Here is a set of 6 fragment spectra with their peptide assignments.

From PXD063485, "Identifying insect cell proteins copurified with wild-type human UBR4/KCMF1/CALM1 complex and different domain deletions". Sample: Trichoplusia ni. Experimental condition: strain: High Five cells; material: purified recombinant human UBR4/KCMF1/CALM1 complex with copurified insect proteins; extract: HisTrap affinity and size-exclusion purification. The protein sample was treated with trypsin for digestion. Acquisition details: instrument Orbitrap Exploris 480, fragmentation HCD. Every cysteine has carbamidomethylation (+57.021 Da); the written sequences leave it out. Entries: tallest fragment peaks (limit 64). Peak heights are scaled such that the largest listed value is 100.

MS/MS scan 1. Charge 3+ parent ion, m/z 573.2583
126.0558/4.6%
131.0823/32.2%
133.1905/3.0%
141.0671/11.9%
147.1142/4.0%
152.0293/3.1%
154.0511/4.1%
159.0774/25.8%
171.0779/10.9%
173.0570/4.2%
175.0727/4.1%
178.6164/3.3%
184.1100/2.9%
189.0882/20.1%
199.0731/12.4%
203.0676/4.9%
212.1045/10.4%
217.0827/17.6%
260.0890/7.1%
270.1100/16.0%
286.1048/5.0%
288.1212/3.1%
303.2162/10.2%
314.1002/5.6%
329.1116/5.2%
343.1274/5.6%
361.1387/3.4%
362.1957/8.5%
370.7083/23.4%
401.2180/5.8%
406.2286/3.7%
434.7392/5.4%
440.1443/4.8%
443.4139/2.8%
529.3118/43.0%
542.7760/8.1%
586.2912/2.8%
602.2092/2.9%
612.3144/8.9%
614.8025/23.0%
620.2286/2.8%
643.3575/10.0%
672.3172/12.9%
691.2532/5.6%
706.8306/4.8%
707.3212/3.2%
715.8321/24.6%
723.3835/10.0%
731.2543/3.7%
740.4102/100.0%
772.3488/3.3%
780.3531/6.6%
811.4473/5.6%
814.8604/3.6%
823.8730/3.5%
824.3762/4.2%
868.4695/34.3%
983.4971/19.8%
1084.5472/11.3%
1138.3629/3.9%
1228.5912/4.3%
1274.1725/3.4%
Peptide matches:
1. ASESDGSTDGAPNPERK (0.99)
Mods: none
Formula: C67H108N22O31
Monoisotopic mass: 1716.7551 Da
Share of listed intensity explained: 87%
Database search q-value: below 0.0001
Protein's organism: Trichoplusia ni
Neutral mass: 1716.753 Da
Explained peaks:
126.0558/4.6% unknown
131.0823/32.2% a2
133.1905/3.0% unknown
141.0671/11.9% b2-H2O
147.1142/4.0% y1
152.0293/3.1% unknown
154.0511/4.1% unknown
159.0774/25.8% b2
171.0779/10.9% internal-ST-H2O
173.0570/4.2% internal-DG
175.0727/4.1% internal-SD-CO
178.6164/3.3% unknown
184.1100/2.9% internal-PN-CO
189.0882/20.1% internal-ST
199.0731/12.4% internal-SE-H2O
203.0676/4.9% internal-SD
212.1045/10.4% internal-PN
217.0827/17.6% internal-SE
260.0890/7.1% internal-SDG
270.1100/16.0% b3-H2O
286.1048/5.0% unknown
288.1212/3.1% b3
303.2162/10.2% y2
314.1002/5.6% unknown
329.1116/5.2% unknown
343.1274/5.6% unknown
361.1387/3.4% internal-DGST
362.1957/8.5% y6-NH3²⁺
370.7083/23.4% y6²⁺
401.2180/5.8% unknown
406.2286/3.7% y7²⁺
434.7392/5.4% y8²⁺
440.1443/4.8% unknown
443.4139/2.8% unknown
529.3118/43.0% y4
542.7760/8.1% y10²⁺
586.2912/2.8% y11²⁺
602.2092/2.9% unknown
612.3144/8.9% unknown
614.8025/23.0% y12²⁺
620.2286/2.8% unknown
643.3575/10.0% y5
672.3172/12.9% y13²⁺
691.2532/5.6% unknown
706.8306/4.8% y14-H2O²⁺
707.3212/3.2% y14-NH3²⁺
715.8321/24.6% y14²⁺
723.3835/10.0% y6-NH3
731.2543/3.7% unknown
740.4102/100.0% y6
772.3488/3.3% unknown
780.3531/6.6% y15²⁺
811.4473/5.6% y7
814.8604/3.6% y16-H2O²⁺
823.8730/3.5% y16²⁺
824.3762/4.2% y16²⁺+i
868.4695/34.3% y8
983.4971/19.8% y9
1084.5472/11.3% y10
1138.3629/3.9% unknown
1228.5912/4.3% y12
1274.1725/3.4% unknown

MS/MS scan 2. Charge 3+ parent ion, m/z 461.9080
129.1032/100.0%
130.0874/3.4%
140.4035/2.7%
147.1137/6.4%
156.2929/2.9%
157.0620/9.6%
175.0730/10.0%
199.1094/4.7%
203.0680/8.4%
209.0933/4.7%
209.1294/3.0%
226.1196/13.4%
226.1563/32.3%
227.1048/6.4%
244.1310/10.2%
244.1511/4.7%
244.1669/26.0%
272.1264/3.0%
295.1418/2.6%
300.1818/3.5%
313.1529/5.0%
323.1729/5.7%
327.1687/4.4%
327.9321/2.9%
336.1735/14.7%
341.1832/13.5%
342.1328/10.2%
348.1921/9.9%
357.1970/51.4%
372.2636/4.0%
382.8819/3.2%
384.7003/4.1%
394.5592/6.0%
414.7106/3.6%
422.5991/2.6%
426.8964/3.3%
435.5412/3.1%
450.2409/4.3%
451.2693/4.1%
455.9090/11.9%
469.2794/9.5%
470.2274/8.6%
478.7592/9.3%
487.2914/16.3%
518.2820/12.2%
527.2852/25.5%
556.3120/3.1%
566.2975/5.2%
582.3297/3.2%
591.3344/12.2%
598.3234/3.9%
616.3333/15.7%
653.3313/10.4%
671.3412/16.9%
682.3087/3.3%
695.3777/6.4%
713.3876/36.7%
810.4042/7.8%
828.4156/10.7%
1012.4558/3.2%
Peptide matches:
1. SDKPKDPEDKPK (0.99)
Mods: none
Formula: C59H98N16O22
Monoisotopic mass: 1382.7042 Da
Share of listed intensity explained: 88%
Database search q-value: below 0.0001
Protein's organism: Trichoplusia ni
Neutral mass: 1382.702 Da
Explained peaks:
129.1032/100.0% y1-H2O
130.0874/3.4% y1-NH3
140.4035/2.7% unknown
147.1137/6.4% y1
156.2929/2.9% unknown
157.0620/9.6% unknown
175.0730/10.0% a2
199.1094/4.7% internal-PE-CO
203.0680/8.4% b2
209.0933/4.7% internal-PE-H2O
209.1294/3.0% unknown
226.1196/13.4% unknown
226.1563/32.3% y2-H2O
227.1048/6.4% internal-PE
244.1310/10.2% internal-DK
244.1511/4.7% y4²⁺
244.1669/26.0% y2
272.1264/3.0% unknown
295.1418/2.6% unknown
300.1818/3.5% unknown
313.1529/5.0% b3-H2O
323.1729/5.7% unknown
327.1687/4.4% b6-H2O²⁺
327.9321/2.9% unknown
336.1735/14.7% b6²⁺
341.1832/13.5% internal-DKP
342.1328/10.2% internal-DPE
348.1921/9.9% y6-H2O²⁺
357.1970/51.4% y6²⁺
372.2636/4.0% y3
382.8819/3.2% unknown
384.7003/4.1% b7²⁺
394.5592/6.0% y10³⁺
414.7106/3.6% y7²⁺
422.5991/2.6% unknown
426.8964/3.3% unknown
435.5412/3.1% unknown
450.2409/4.3% unknown
451.2693/4.1% unknown
455.9090/11.9% p-H2O³⁺
469.2794/9.5% y4-H2O
470.2274/8.6% internal-KDPE
478.7592/9.3% y8²⁺
487.2914/16.3% y4
518.2820/12.2% y9-H2O²⁺
527.2852/25.5% y9²⁺
556.3120/3.1% b5
566.2975/5.2% unknown
582.3297/3.2% y10-H2O²⁺
591.3344/12.2% y10²⁺
598.3234/3.9% y5-H2O
616.3333/15.7% y5
653.3313/10.4% b6-H2O
671.3412/16.9% b6
682.3087/3.3% internal-PKDPED
695.3777/6.4% y6-H2O
713.3876/36.7% y6
810.4042/7.8% y7-H2O
828.4156/10.7% y7
1012.4558/3.2% b9

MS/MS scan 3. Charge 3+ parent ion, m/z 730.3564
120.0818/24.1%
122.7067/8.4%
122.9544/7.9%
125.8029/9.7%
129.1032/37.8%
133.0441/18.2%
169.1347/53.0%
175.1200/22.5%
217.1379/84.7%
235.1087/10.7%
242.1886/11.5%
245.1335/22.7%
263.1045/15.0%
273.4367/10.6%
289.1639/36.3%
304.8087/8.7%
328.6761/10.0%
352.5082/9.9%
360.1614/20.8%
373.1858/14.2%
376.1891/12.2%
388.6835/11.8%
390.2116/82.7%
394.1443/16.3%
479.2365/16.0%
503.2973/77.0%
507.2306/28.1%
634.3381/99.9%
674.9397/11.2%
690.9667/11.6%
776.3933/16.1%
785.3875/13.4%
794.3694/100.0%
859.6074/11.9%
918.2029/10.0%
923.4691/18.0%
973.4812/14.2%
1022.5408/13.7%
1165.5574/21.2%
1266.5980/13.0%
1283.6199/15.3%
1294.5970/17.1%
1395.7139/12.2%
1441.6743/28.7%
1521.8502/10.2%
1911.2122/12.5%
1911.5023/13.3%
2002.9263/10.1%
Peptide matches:
1. IMDFIKFESGNLCMITGGR (0.99)
Mods: only the fixed ones
Formula: C95H153N25O28S3
Monoisotopic mass: 2188.0479 Da
Share of listed intensity explained: 71%
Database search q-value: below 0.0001
Protein's organism: Trichoplusia ni
Neutral mass: 2188.047 Da
Explained peaks:
120.0818/24.1% Imm-F
122.7067/8.4% unknown
122.9544/7.9% unknown
125.8029/9.7% unknown
129.1032/37.8% unknown
133.0441/18.2% Imm-C(cam)
169.1347/53.0% unknown
175.1200/22.5% y1
217.1379/84.7% a2
235.1087/10.7% internal-DF-CO
242.1886/11.5% internal-IK
245.1335/22.7% b2
263.1045/15.0% internal-DF
273.4367/10.6% unknown
289.1639/36.3% y3
304.8087/8.7% unknown
328.6761/10.0% unknown
352.5082/9.9% unknown
360.1614/20.8% b3
373.1858/14.2% y4-NH3
376.1891/12.2% internal-DFI
388.6835/11.8% y7-H2O²⁺
390.2116/82.7% y4
394.1443/16.3% internal-MDF
479.2365/16.0% a4
503.2973/77.0% y5
507.2306/28.1% b4
634.3381/99.9% y6
674.9397/11.2% unknown
690.9667/11.6% unknown
776.3933/16.1% unknown
785.3875/13.4% y14²⁺
794.3694/100.0% y7
859.6074/11.9% unknown
918.2029/10.0% unknown
923.4691/18.0% unknown
973.4812/14.2% unknown
1022.5408/13.7% unknown
1165.5574/21.2% y11
1266.5980/13.0% unknown
1283.6199/15.3% unknown
1294.5970/17.1% y12
1395.7139/12.2% b12
1441.6743/28.7% y13
1521.8502/10.2% unknown
1911.2122/12.5% unknown
1911.5023/13.3% unknown
2002.9263/10.1% unknown

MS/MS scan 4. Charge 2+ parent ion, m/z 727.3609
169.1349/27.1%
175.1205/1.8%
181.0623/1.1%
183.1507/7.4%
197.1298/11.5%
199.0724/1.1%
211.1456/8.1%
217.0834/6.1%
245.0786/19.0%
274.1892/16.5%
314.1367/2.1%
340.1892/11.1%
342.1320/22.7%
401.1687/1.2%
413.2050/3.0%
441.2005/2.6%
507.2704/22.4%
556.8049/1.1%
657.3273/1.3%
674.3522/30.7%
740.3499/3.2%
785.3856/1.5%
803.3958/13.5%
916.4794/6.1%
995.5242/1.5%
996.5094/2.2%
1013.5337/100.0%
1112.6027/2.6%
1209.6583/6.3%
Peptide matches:
1. DEPVPLEPTSDVR (0.99)
Mods: none
Formula: C62H100N16O24
Monoisotopic mass: 1452.7096 Da
Share of listed intensity explained: 98%
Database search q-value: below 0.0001
Neutral mass: 1452.707 Da
Explained peaks:
169.1349/27.1% internal-PV-CO
175.1205/1.8% y1
181.0623/1.1% unknown
183.1507/7.4% internal-PL-CO
197.1298/11.5% internal-PV
199.0724/1.1% unknown
211.1456/8.1% internal-PL
217.0834/6.1% a2
245.0786/19.0% b2
274.1892/16.5% y2
314.1367/2.1% a3
340.1892/11.1% internal-PLE
342.1320/22.7% b3
401.1687/1.2% internal-PTSD
413.2050/3.0% a4
441.2005/2.6% b4
507.2704/22.4% y9²⁺
556.8049/1.1% y10²⁺
657.3273/1.3% y6-NH3
674.3522/30.7% y6
740.3499/3.2% unknown
785.3856/1.5% y7-H2O
803.3958/13.5% y7
916.4794/6.1% y8
995.5242/1.5% y9-H2O
996.5094/2.2% y9-NH3
1013.5337/100.0% y9
1112.6027/2.6% y10
1209.6583/6.3% y11

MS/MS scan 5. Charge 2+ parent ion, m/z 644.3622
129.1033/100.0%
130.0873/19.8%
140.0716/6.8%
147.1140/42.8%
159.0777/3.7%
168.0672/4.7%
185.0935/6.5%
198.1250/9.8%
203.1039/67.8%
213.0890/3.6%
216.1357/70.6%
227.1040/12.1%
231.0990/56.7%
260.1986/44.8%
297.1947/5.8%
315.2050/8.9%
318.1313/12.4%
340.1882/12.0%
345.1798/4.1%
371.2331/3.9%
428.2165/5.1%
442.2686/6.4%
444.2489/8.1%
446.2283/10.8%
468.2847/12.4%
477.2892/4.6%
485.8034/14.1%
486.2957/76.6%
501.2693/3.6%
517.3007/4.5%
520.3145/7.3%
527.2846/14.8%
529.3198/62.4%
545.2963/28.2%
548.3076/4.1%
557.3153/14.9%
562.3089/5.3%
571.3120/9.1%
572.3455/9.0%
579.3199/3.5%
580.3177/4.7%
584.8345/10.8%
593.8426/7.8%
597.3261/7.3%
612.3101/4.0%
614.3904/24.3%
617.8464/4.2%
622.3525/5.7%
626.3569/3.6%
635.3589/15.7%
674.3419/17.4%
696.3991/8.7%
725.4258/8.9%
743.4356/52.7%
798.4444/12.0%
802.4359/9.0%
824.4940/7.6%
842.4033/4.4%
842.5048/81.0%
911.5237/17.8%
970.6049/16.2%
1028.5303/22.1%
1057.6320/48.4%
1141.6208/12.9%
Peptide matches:
1. TESKVEKPEIK (0.99)
Mods: none
Formula: C56H98N14O20
Monoisotopic mass: 1286.7082 Da
Share of listed intensity explained: 89%
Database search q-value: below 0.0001
Protein's organism: Trichoplusia ni
Neutral mass: 1286.710 Da
Explained peaks:
129.1033/100.0% y1-H2O
130.0873/19.8% y1-NH3
140.0716/6.8% unknown
147.1140/42.8% y1
159.0777/3.7% unknown
168.0672/4.7% unknown
185.0935/6.5% unknown
198.1250/9.8% internal-SK-H2O
203.1039/67.8% a2
213.0890/3.6% b2-H2O
216.1357/70.6% internal-SK
227.1040/12.1% internal-PE
231.0990/56.7% b2
260.1986/44.8% y2
297.1947/5.8% internal-SKV-H2O
315.2050/8.9% internal-SKV
318.1313/12.4% b3
340.1882/12.0% internal-PEI
345.1798/4.1% internal-ESK
371.2331/3.9% y3-H2O
428.2165/5.1% b4-H2O
442.2686/6.4% unknown
444.2489/8.1% internal-ESKV
446.2283/10.8% b4
468.2847/12.4% y4-H2O
477.2892/4.6% y8-NH3²⁺
485.8034/14.1% y8²⁺
486.2957/76.6% y4
501.2693/3.6% unknown
517.3007/4.5% a5
520.3145/7.3% y9-H2O²⁺
527.2846/14.8% b5-H2O
529.3198/62.4% y9²⁺
545.2963/28.2% b5
548.3076/4.1% unknown
557.3153/14.9% unknown
562.3089/5.3% b10-H2O²⁺
571.3120/9.1% b10²⁺
572.3455/9.0% unknown
579.3199/3.5% unknown
580.3177/4.7% unknown
584.8345/10.8% y10-H2O²⁺
593.8426/7.8% y10²⁺
597.3261/7.3% unknown
612.3101/4.0% unknown
614.3904/24.3% y5
617.8464/4.2% unknown
622.3525/5.7% unknown
626.3569/3.6% unknown
635.3589/15.7% p-H2O²⁺
674.3419/17.4% b6
696.3991/8.7% unknown
725.4258/8.9% y6-H2O
743.4356/52.7% y6
798.4444/12.0% unknown
802.4359/9.0% b7
824.4940/7.6% y7-H2O
842.4033/4.4% unknown
842.5048/81.0% y7
911.5237/17.8% unknown
970.6049/16.2% y8
1028.5303/22.1% b9
1057.6320/48.4% y9
1141.6208/12.9% b10

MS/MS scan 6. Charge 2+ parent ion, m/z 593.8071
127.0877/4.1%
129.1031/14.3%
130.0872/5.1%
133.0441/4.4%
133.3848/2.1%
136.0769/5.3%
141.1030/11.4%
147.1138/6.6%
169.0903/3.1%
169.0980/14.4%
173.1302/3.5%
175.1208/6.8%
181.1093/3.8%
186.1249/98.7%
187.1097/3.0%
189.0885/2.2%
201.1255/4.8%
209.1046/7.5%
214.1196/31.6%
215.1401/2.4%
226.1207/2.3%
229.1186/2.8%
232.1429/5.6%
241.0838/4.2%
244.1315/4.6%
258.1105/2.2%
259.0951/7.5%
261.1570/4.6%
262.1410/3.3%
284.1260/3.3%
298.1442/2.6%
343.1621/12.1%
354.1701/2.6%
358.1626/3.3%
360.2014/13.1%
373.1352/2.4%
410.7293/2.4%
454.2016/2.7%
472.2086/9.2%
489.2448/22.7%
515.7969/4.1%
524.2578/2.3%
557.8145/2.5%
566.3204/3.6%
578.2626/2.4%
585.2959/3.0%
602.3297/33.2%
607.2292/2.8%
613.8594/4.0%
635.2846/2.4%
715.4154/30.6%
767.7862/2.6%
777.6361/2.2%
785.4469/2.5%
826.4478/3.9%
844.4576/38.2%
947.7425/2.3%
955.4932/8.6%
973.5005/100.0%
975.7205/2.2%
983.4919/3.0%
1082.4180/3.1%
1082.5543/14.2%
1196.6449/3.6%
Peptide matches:
1. NVEELIEQGR (0.99)
Mods: none
Formula: C49H83N15O19
Monoisotopic mass: 1185.5990 Da
Share of listed intensity explained: 71%
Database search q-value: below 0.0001
Protein's organism: Trichoplusia ni
Neutral mass: 1185.600 Da
Explained peaks:
127.0877/4.1% unknown
129.1031/14.3% unknown
130.0872/5.1% unknown
133.0441/4.4% unknown
133.3848/2.1% unknown
136.0769/5.3% unknown
141.1030/11.4% unknown
147.1138/6.6% unknown
169.0903/3.1% unknown
169.0980/14.4% unknown
173.1302/3.5% unknown
175.1208/6.8% y1
181.1093/3.8% unknown
186.1249/98.7% a2
187.1097/3.0% unknown
189.0885/2.2% unknown
201.1255/4.8% internal-VE-CO
209.1046/7.5% unknown
214.1196/31.6% b2
215.1401/2.4% unknown
226.1207/2.3% unknown
229.1186/2.8% internal-VE
232.1429/5.6% y2
241.0838/4.2% internal-EE-H2O
244.1315/4.6% unknown
258.1105/2.2% internal-EQ
259.0951/7.5% internal-EE
261.1570/4.6% unknown
262.1410/3.3% unknown
284.1260/3.3% unknown
298.1442/2.6% unknown
343.1621/12.1% b3
354.1701/2.6% unknown
358.1626/3.3% internal-VEE
360.2014/13.1% y3
373.1352/2.4% unknown
410.7293/2.4% unknown
454.2016/2.7% b4-H2O
472.2086/9.2% b4
489.2448/22.7% y4
515.7969/4.1% unknown
524.2578/2.3% unknown
557.8145/2.5% unknown
566.3204/3.6% unknown
578.2626/2.4% unknown
585.2959/3.0% b5
602.3297/33.2% y5
607.2292/2.8% unknown
613.8594/4.0% unknown
635.2846/2.4% unknown
715.4154/30.6% y6
767.7862/2.6% unknown
777.6361/2.2% unknown
785.4469/2.5% unknown
826.4478/3.9% y7-H2O
844.4576/38.2% y7
947.7425/2.3% unknown
955.4932/8.6% y8-H2O
973.5005/100.0% y8
975.7205/2.2% unknown
983.4919/3.0% unknown
1082.4180/3.1% unknown
1082.5543/14.2% unknown
1196.6449/3.6% unknown